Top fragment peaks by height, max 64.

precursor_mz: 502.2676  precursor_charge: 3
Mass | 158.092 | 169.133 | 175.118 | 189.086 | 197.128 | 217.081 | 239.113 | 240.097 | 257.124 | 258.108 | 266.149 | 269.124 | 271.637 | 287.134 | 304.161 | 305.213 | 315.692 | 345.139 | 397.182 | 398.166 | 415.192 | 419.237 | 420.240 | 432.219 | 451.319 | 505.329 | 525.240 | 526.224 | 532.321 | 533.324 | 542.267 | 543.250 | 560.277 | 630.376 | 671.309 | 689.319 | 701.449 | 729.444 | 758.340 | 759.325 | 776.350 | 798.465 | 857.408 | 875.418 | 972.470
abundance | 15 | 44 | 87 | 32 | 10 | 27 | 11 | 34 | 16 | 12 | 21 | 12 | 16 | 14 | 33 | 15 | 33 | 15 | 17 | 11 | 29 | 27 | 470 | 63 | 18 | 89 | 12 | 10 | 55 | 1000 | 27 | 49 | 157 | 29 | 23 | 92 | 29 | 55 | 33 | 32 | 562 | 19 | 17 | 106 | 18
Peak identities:
175.118  y_1
304.161  y_2
432.219  y_3
560.277  y_4
689.319  y_5
776.350  y_6
875.418  y_7
972.470  y_8
420.240  b_1
533.324  b_2
630.376  b_3
729.444  b_4
158.092  y_1-NH3
287.134  y_2-NH3
415.192  y_3-NH3
542.267  y_4-H2O
543.250  y_4-NH3
271.637  y_4-H2O++
671.309  y_5-H2O
758.340  y_6-H2O
759.325  y_6-NH3
857.408  y_7-H2O
798.465  b_5-H2O
505.329  a_2
701.449  a_4
169.133  internal-PV-CO
189.086  internal-SE-CO
197.128  internal-PV
217.081  internal-SE
240.097  internal-EQ-H2O
257.124  internal-QQ
258.108  internal-EQ
345.139  internal-SEQ
305.213  intact tag
Proposed sequence: (tmtpro)-DLPVSEQQER
ID confidence: very strong, 99%
Next best: n/a
Formula: C57[13C]7H106N16[15N]2O23
Error: -2.9 ppm
Intensity explained: 94%
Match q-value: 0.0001
Species: Homo sapiens

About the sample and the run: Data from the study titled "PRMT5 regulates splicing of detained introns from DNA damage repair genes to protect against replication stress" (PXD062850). The analysed material came from Homo sapiens. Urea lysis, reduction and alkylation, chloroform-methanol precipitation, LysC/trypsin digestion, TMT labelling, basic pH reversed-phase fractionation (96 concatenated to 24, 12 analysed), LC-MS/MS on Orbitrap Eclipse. Conditions of this sample: material: Merkel cell carcinoma cells. The digestion used trypsin. The peptide ions were fragmented by HCD; the mass spectrometer was Orbitrap Eclipse.